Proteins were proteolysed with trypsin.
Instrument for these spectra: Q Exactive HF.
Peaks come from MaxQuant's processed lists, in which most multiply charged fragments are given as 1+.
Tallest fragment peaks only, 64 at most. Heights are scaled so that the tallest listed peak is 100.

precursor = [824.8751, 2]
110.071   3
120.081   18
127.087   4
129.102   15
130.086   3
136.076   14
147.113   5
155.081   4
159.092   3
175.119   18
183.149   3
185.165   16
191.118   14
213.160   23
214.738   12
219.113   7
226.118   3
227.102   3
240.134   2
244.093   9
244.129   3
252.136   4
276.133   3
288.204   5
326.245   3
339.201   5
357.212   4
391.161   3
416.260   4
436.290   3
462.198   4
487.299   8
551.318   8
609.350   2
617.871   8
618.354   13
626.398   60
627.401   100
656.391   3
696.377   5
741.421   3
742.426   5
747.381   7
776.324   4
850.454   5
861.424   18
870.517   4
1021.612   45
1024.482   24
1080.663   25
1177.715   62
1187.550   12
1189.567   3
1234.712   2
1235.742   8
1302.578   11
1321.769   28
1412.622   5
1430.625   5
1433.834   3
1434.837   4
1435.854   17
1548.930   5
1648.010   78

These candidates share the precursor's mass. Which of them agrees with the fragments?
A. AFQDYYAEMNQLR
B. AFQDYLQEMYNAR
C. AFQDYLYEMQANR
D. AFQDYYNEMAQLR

The answer is D. The matched b and y ions number 10 for A, 7 for B, 7 for C and 12 for D.

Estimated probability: 99%
Interpreted peaks: 175.119 -> y1 +R, 288.204 -> y2 +L, 416.260 -> y3 +Q, 487.299 -> y4 +A, 747.381 -> y6 +EM, 861.424 -> y7 +N, 1024.482 -> y8 +Y, 1187.550 -> y9 +Y, 1302.578 -> y10 +D, 1430.625 -> y11 +Q, 219.113 -> b2 +AF, 462.198 -> b4 +QD, 1412.622 -> y11-H2O, 191.118 -> a2, 391.161 -> internal FQD, 120.081 -> imm(F), 136.076 -> imm(Y)